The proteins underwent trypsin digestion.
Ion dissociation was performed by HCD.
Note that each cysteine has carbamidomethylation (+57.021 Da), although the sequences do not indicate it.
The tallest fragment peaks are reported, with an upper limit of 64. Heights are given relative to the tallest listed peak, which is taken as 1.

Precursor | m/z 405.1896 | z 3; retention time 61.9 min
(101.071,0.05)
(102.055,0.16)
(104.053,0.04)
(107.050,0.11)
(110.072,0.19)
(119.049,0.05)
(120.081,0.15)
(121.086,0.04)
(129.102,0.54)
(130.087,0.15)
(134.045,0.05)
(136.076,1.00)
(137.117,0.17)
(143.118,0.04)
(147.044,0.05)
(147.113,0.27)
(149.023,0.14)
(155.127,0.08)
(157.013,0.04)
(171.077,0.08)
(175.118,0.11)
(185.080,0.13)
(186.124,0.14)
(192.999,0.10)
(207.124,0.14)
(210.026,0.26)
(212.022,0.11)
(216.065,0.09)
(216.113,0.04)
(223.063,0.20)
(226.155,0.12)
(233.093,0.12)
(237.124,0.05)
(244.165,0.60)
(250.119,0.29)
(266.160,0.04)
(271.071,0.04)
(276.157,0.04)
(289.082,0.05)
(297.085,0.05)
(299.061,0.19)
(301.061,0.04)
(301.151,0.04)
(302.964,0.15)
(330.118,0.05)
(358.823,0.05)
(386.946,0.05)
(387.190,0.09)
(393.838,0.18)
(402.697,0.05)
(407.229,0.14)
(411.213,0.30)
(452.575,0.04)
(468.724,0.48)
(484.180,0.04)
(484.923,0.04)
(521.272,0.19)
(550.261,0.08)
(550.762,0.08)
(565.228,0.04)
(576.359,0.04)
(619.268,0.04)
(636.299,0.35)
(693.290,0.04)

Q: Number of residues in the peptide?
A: It has 10 residues.

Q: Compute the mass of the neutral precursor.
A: Take the m/z, subtract 1.00728, multiply what remains by 3, and you get 1212.547 Da.

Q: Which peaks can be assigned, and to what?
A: 147.11 -> y1+ | 244.17 -> y2+ | 407.23 -> y3+ | 521.27 -> y4+ | 636.30 -> y5+ | 411.21 -> y7++ | 468.72 -> y8++ | 550.26 -> y9++ | 693.29 -> b6+ | 129.10 -> y1-H2O+ | 130.09 -> y1-NH3+ | 226.16 -> y2-H2O+ | 619.27 -> y5-NH3+ | 402.70 -> y7-NH3++ | 250.12 -> a2+ | 186.12 -> int. GK | 301.15 -> int. DGK | 136.08 -> immonium Y | 550.76 -> y9++ isotope

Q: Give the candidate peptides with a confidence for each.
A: NYDGKN[Deamidated]NYPK (prob. 95%); NYDGKNN[Deamidated]YPK (prob. 5%)
The fragments leave the site open.

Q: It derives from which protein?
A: Phosphopentomutase (PGM2, Q96G03), residues 499 to 508.

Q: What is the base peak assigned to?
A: m/z: 136.076 | Ion: immonium Y | Description: the immonium ion of tyrosine

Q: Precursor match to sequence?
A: The deviation from the calculated m/z of 405.1876 is +4.8 ppm.